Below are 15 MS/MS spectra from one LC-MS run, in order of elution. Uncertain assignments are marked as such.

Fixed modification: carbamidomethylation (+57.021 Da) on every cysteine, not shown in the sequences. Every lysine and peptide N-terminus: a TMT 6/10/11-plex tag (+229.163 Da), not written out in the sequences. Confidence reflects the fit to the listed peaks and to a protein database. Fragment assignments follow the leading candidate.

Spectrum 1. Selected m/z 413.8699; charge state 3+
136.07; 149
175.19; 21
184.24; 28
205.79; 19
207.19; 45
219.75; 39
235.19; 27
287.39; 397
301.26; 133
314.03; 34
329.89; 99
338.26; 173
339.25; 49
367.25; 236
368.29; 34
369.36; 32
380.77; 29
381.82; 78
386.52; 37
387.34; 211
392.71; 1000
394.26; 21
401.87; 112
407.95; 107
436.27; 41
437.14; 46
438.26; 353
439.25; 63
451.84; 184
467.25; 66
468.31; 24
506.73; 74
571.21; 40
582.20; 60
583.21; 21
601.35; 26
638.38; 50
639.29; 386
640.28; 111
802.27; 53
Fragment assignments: y1 +R = 175.19, y2 +Y = 338.26, y3 +Q(deam) = 467.25, y4 +D = 582.20, y5 +G = 639.29, y6 +Y = 802.27, y6++ = 401.87, y7++ +A = 437.14, b1 +H = 367.25, b1++ = 184.24, b2 +A = 438.26, b2++ = 219.75, b3 +Y = 601.35, b3++ = 301.26, b4++ +G = 329.89, b5++ +D = 387.34, b6++ +Q(deam) = 451.84, y6-H2O++ = 392.71, parent-H2O+++ = 407.95, imm. Y = 136.07, b1 isotope = 368.29, b2 isotope = 439.25, y3 isotope = 468.31, y4 isotope = 583.21, y5 isotope = 640.28
Proposed sequence: HAYGDQ(deam)YR - very high
Elemental formula: C52[13C]4H79N14[15N]O17; Measured neutral mass: 1238.588 Da

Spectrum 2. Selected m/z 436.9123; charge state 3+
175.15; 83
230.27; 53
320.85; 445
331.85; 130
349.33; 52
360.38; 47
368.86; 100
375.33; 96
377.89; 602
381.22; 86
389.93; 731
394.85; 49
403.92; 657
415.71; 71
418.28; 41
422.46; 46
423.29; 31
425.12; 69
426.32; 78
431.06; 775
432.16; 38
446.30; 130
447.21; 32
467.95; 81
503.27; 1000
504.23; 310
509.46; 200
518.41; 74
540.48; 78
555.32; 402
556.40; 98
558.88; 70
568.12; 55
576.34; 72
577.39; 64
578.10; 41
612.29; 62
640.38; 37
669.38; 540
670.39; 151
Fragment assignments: y1 +R = 175.15, y3 +TV = 375.33, y4 +A = 446.30, y5 +G = 503.27, y6 +H = 640.38, y6++ = 320.85, y7++ +G = 349.33, y8++ +G = 377.89, b2 +PV = 426.32, b3 +E = 555.32, b4 +G = 612.29, b5 +G = 669.38, b6++ +H = 403.92, b8++ +GA = 467.95, b9++ +T = 518.41, y8-H2O++ = 368.86, b9-H2O++ = 509.46, parent-H2O+++ = 431.06, y4 isotope = 447.21, y5 isotope = 504.23, b3 isotope = 556.40, b5 isotope = 670.39
Proposed sequence: PVEGGHGATVR - very high
Elemental formula: C53[13C]4H94N17[15N]O17; Measured neutral mass: 1307.715 Da

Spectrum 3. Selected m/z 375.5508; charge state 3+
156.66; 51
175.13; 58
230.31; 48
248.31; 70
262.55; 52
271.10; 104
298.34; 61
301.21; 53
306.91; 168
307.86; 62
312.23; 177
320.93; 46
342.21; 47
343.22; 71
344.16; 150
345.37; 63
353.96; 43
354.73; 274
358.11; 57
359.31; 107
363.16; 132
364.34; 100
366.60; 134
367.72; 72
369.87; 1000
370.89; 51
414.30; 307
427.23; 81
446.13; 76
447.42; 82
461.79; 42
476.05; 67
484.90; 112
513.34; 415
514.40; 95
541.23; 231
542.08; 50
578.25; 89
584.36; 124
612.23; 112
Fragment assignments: y1 +R = 175.13, y2 +H = 312.23, y2++ = 156.66, y3 +N(deam) = 427.23, y4 +N = 541.23, y4++ = 271.10, y5 +A = 612.23, y5++ = 306.91, b1 +A = 301.21, b2 +L = 414.30, b3 +V = 513.34, b4 +A = 584.36, parent-H2O+++ = 369.87, b3 isotope = 514.40, y4 isotope = 542.08
Proposed sequence: ALVANN(deam)HR - high / ALVAN(deam)NHR - very low
Elemental formula: C45[13C]4H82N15[15N]O14; Measured neutral mass: 1123.631 Da

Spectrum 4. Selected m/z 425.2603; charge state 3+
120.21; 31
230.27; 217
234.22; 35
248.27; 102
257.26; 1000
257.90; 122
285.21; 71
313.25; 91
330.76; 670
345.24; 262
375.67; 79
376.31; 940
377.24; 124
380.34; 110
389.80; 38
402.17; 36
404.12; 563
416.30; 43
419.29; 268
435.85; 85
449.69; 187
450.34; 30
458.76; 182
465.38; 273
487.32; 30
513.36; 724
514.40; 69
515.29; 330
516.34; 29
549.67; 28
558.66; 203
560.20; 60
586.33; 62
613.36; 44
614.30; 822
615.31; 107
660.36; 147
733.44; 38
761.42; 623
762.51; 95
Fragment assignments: y1 +K = 376.31, y2 +H = 513.36, y2++ = 257.26, y3 +F = 660.36, y3++ = 330.76, y4++ +V = 380.34, y6++ +GL = 465.38, b1 +N(deam) = 345.24, b2 +G = 402.17, b3 +L = 515.29, b4 +V = 614.30, b5 +F = 761.42, b6++ +H = 449.69, a3 = 487.32, parent-H2O+++ = 419.29, imm. F = 120.21, y1 isotope = 377.24, y2 isotope = 514.40, b3 isotope = 516.34, b4 isotope = 615.31, b5 isotope = 762.51
Proposed sequence: N(deam)GLVFHK - very high
Elemental formula: C54[13C]8H98N12[15N]2O14; Measured neutral mass: 1272.759 Da

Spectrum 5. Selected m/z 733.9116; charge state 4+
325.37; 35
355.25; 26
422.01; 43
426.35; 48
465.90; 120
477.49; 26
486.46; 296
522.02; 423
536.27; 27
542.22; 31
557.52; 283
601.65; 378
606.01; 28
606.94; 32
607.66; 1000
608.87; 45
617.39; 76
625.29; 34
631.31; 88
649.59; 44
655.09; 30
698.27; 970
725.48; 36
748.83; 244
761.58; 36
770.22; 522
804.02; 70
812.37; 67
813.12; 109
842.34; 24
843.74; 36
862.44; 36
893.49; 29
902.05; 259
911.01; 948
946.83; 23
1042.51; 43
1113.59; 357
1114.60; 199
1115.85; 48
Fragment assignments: y6 = 843.74, y8++ +PK = 649.59, y10++ +TP = 748.83, y11+++ +Q = 542.22, y12++ +V = 862.44, y13++ +P = 911.01, y13+++ = 607.66, y14+++ +A = 631.31, b3 +EEE = 617.39, b5 +PQ = 842.34, b6++ +E = 486.46, b7 +A = 1042.51, b7++ = 522.02, b8 +A = 1113.59, b8++ = 557.52, b12++ = 770.22, b8 isotope = 1114.60
Proposed sequence: EEEPQEAAPVQTPPKPVAAEK - very high
Elemental formula: C122[13C]12H217N28[15N]3O41; Measured neutral mass: 2931.617 Da

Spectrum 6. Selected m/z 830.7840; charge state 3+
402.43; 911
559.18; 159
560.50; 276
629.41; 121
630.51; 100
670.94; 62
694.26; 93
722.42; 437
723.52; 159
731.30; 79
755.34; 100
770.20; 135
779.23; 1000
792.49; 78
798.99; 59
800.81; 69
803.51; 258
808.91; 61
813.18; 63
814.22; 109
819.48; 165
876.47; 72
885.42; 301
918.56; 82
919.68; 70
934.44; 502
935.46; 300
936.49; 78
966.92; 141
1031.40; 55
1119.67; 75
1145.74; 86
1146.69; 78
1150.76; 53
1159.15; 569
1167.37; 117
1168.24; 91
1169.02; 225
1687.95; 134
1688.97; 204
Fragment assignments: y5 = 803.51, y5++ = 402.43, y6 +D = 918.56, y8 +NI = 1145.74, y12++ = 779.23, y14++ +PN(deam) = 885.42, y15++ +Y = 966.92, b4 = 722.42, b5 +P = 819.48, b6 +N(deam) = 934.44, b8 +NA = 1119.67, b8++ = 560.50, b13 = 1687.95, y3-H2O = 629.41, y12-H2O++ = 770.20, b4 isotope = 723.52, b6 isotope = 935.46, y8 isotope = 1146.69
Proposed sequence: SNQYPN(deam)NALLNIDGVKDR - high
Elemental formula: C102[13C]8H178N28[15N]2O35; Measured neutral mass: 2489.330 Da

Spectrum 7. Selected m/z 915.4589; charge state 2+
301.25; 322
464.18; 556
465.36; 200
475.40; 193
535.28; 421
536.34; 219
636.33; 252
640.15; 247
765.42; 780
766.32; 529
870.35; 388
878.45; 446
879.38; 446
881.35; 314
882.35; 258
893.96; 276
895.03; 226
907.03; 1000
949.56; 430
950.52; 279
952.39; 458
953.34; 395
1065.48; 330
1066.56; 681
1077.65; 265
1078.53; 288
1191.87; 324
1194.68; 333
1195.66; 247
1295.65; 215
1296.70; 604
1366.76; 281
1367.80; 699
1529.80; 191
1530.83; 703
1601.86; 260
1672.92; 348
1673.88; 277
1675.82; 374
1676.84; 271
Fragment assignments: y5 = 640.15, y7 +QL = 881.35, y8 +A = 952.39, y9 +L = 1065.48, y10 +E = 1194.68, y11 +T = 1295.65, y12 +A = 1366.76, y13 +Y = 1529.80, b1 +A = 301.25, b2 +Y = 464.18, b3 +A = 535.28, b4 +T = 636.33, b5 +E = 765.42, b6 +L = 878.45, b7 +A = 949.56, b8 +Q = 1077.65, b2 isotope = 465.36, b7 isotope = 950.52, y10 isotope = 1195.66
Proposed sequence: AYATELAQLCSSMR - very high
Elemental formula: C74[13C]4H129N20[15N]O25S2; Measured neutral mass: 1828.903 Da

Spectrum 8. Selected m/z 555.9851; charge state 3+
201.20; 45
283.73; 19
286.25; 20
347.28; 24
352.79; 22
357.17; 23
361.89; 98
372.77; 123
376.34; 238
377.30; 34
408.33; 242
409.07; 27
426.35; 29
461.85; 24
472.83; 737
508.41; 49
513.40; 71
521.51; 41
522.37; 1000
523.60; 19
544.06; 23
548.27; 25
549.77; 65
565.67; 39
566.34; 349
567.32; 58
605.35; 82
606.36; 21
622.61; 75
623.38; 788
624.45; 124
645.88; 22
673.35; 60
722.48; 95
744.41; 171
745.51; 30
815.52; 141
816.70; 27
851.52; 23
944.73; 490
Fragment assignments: y1 +K = 376.34, y2 +W(kyn) = 566.34, y3 +G = 623.38, y4 +V = 722.48, y4++ = 361.89, y5 +E = 851.52, y5++ = 426.35, y6++ +A = 461.85, b4 = 673.35, b5 +A = 744.41, b5++ = 372.77, b6 +A = 815.52, b6++ = 408.33, b7 +E = 944.73, b7++ = 472.83, b8++ +V = 522.37, b10++ +GW(kyn) = 645.88, y2-H2O = 548.27, y3-H2O = 605.35, b8-H2O++ = 513.40, y1 isotope = 377.30, y2 isotope = 567.32, y3 isotope = 624.45, b5 isotope = 745.51, b6 isotope = 816.70
Proposed sequence: LGCLAAEVGW(kyn)K - high
Elemental formula: C69[13C]8H126N16[15N]2O20S; Measured neutral mass: 1664.933 Da

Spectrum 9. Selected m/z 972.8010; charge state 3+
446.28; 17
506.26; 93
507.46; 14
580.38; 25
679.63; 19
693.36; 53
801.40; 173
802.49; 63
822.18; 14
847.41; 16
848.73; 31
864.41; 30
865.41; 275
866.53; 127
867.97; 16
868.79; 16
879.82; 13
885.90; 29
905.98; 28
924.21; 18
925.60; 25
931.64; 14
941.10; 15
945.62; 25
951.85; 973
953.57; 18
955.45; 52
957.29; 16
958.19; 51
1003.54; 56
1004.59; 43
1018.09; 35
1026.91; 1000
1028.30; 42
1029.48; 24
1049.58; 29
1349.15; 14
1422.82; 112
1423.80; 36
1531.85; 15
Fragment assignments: y7 = 865.41, b2 +SE = 446.28, b8 = 1003.54, b9++ +R = 580.38, b11++ +PE = 693.36, b17++ = 1026.91, y7 isotope = 866.53, b8 isotope = 1004.59
Proposed sequence: SEQTAAADRPEGSLFFDPMAM(ox)RPF - low / SEQTAAADRPEGSLFFDPM(ox)AMRPF - very low
Measured neutral mass: 2915.381 Da

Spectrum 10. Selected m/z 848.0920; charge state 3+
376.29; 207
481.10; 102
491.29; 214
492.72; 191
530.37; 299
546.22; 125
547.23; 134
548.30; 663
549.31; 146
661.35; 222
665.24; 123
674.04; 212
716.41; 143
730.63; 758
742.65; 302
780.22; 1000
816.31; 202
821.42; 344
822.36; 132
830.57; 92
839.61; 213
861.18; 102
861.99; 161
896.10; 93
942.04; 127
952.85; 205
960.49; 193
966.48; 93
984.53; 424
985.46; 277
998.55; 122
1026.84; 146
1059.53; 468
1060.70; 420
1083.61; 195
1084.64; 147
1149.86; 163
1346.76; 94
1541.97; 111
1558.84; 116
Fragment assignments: y1 +K = 376.29, y2 +D = 491.29, y3 +G = 548.30, y4 +L = 661.35, y5 +C = 821.42, y6 +Y = 984.53, y6++ = 492.72, y7 +V = 1083.61, y11++ = 742.65, b5 = 716.41, b7 +ML = 960.49, b8 +V = 1059.53, b11++ +GN(deam)D = 674.04, b12++ +I = 730.63, b13 +V = 1558.84, b13++ = 780.22, b17++ = 1026.84, y6-H2O = 966.48, y13-H2O++ = 839.61, y3-H2O or b8++ = 530.37, y3 isotope = 549.31, y5 isotope = 822.36, y6 isotope = 985.46, y7 isotope = 1084.64
Proposed sequence: EADGNMLVGN(deam)DIVYCLGDK - high
Elemental formula: C103[13C]8H178N24[15N]2O37S2; Measured neutral mass: 2541.254 Da

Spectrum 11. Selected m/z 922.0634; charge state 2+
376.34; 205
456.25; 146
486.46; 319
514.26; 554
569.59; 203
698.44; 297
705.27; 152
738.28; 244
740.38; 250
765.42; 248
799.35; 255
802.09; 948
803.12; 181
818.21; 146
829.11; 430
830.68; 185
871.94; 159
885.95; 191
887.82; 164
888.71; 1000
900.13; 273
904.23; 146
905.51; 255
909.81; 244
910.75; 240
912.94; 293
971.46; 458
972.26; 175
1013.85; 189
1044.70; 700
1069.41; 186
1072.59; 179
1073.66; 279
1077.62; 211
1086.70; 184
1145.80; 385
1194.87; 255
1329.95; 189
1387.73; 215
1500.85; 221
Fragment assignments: y1 +K = 376.34, y4 +SLE = 705.27, y7 +PQ(deam)L = 1044.70, y8 +T = 1145.80, y10 +LE = 1387.73, y11 +L = 1500.85, b2 +LL = 456.25, b3 +L = 569.59, b4 +E = 698.44, b5 +T = 799.35, parent-H2O++ = 912.94
Proposed sequence: LLLETPQ(deam)LSLEK - high
Elemental formula: C79[13C]8H149N15[15N]2O25; Measured neutral mass: 1842.112 Da

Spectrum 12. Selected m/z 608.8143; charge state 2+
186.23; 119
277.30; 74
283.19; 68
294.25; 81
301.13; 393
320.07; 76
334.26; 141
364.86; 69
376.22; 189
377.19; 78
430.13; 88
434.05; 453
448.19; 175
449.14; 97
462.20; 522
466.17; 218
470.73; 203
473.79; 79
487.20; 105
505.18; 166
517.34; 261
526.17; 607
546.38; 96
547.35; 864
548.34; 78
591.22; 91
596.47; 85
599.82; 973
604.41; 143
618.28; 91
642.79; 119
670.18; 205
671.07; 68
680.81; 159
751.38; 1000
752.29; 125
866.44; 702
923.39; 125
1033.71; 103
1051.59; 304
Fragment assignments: y2 +QF = 294.25, y4 +DG = 466.17, y6 +GF = 670.18, b2 +GF = 434.05, b3 +I = 547.35, b4 +G = 604.41, b5 +F = 751.38, b6 +D = 866.44, b7 +G = 923.39, b8 +Q = 1051.59, y2-NH3 = 277.30, y3-NH3 = 334.26, y4-H2O = 448.19, parent-H2O++ = 599.82, b3 isotope = 548.34, y6 isotope = 671.07, b5 isotope = 752.29
Proposed sequence: GFIGFDGQF - very high
Elemental formula: C56[13C]4H82N11[15N]O15; Measured neutral mass: 1215.614 Da

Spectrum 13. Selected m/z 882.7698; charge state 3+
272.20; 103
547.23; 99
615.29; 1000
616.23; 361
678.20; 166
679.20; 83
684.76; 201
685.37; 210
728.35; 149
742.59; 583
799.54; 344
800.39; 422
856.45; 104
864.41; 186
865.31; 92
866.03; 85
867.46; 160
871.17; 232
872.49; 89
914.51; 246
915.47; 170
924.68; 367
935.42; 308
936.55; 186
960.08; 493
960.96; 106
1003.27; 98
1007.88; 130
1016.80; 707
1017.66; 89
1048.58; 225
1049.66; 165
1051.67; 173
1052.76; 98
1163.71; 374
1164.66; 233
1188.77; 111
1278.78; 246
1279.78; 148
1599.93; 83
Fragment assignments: y2 +PR = 272.20, y5 +PFV = 615.29, y6 +L = 728.35, y7 +A = 799.54, y8 +D = 914.51, y9 +H = 1051.67, y12++ +STE = 684.76, y13++ +D = 742.59, y15++ +LN(deam) = 856.45, b3 +SVM = 547.23, b4 +M = 678.20, b5 +W = 864.41, b6 +A = 935.42, b7 +L = 1048.58, b8 +N(deam) = 1163.71, b9 +D = 1278.78, b14++ = 924.68, b15++ +A = 960.08, b16++ +L = 1016.80, b16-H2O++ or b16-NH3++ = 1007.88, y5 isotope = 616.23, b4 isotope = 679.20, b5 isotope = 865.31, y8 isotope = 915.47, b6 isotope = 936.55, b7 isotope = 1049.66, y9 isotope = 1052.76, b8 isotope = 1164.66, b9 isotope = 1279.78
Proposed sequence: SVMMWALN(deam)DSTEHDALPFVPR - very high
Elemental formula: C115[13C]4H181N28[15N]O35S2; Measured neutral mass: 2645.288 Da

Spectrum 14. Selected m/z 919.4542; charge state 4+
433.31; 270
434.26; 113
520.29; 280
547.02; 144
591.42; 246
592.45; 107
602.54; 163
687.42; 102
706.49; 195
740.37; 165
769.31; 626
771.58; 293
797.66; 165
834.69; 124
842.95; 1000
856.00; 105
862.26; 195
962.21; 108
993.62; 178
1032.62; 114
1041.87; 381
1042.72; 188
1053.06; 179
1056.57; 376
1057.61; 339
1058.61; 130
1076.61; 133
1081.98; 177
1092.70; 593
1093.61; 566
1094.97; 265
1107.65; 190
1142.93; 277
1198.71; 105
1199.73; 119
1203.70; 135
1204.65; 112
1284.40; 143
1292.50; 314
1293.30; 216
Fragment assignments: y2 +GK = 433.31, y3 +S = 520.29, y4 +A = 591.42, y5 +D = 706.49, y12++ = 740.37, y13++ +N = 797.66, y22++ = 1292.50, b7 = 993.62, b8 +V = 1092.70, b8++ = 547.02, b17++ = 1041.87, b17-H2O++ = 1032.62, y4 isotope = 592.45
Proposed sequence: YLLN(deam)GAMVPWSGAYDNVNSPICTSQDASGK - moderate
Measured neutral mass: 3673.788 Da

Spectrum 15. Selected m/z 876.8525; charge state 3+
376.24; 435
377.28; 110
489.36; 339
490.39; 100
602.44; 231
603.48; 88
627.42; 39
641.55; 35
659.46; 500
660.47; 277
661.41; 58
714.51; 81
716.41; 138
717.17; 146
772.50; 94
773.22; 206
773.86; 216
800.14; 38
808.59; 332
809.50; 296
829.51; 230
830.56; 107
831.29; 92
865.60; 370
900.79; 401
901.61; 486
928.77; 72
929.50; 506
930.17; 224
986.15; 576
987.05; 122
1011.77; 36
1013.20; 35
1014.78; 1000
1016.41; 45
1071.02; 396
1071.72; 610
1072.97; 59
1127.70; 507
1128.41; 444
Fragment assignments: y1 +K = 376.24, y2 +L = 489.36, y3 +L = 602.44, y4 +G = 659.46, y5 +L = 772.50, y6 +G = 829.51, b4 = 627.42, b5 +S = 714.51, b11++ = 716.41, b12++ +I = 773.22, b13++ +A = 808.59, b16++ +LAG = 929.50, b19++ +LGL = 1071.02, y4-H2O = 641.55, b15++ or y7 = 900.79, y1 isotope = 377.28, y2 isotope = 490.39, y3 isotope = 603.48, y4 isotope = 660.47, y6 isotope = 830.56
Proposed sequence: GVQLSPAEYQEIALAGLGLLK - very high
Elemental formula: C115[13C]8H204N26[15N]2O34; Measured neutral mass: 2627.536 Da

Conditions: Sample organism: Paratrimastix pyriformis. Recorded for this sample: material: cells; tmt channels: differential centrifugation subcellular fractions (LOPIT). Enzyme used for proteolysis: trypsin. Recorded with CID fragmentation (instrument: Orbitrap Fusion). Fragment tolerance: 0.5 m/z.